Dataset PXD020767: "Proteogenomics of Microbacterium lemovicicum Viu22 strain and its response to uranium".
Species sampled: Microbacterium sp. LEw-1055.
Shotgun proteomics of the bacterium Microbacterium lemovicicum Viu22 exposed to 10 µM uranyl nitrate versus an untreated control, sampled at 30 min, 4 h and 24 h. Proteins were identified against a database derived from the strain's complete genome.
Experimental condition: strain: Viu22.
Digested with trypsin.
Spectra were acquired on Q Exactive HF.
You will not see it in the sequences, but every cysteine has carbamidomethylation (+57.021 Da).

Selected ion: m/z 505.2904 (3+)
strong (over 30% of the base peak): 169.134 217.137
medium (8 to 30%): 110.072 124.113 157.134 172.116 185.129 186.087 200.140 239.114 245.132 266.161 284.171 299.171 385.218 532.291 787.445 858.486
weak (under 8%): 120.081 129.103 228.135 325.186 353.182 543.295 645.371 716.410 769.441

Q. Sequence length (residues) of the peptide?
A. Peptide length = 14 residues.

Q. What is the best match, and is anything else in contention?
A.
- LMLANLAAALFTHK: 99%

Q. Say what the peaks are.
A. 110.07 -> H immonium, 120.08 -> F immonium, 129.10 -> y1-H2O, 157.13 -> int(LA-CO), 185.13 -> int(LA), 186.09 -> int(AN), 200.14 -> int(NL-CO), 217.14 -> a2, 228.14 -> int(NL), 239.11 -> int(TH), 245.13 -> b2, 266.16 -> y2-H2O, 284.17 -> y2, 299.17 -> int(LAN), 385.22 -> y3, 532.29 -> y4, 543.30 -> b5, 645.37 -> y5, 716.41 -> y6, 769.44 -> y7-H2O, 787.45 -> y7, 858.49 -> y8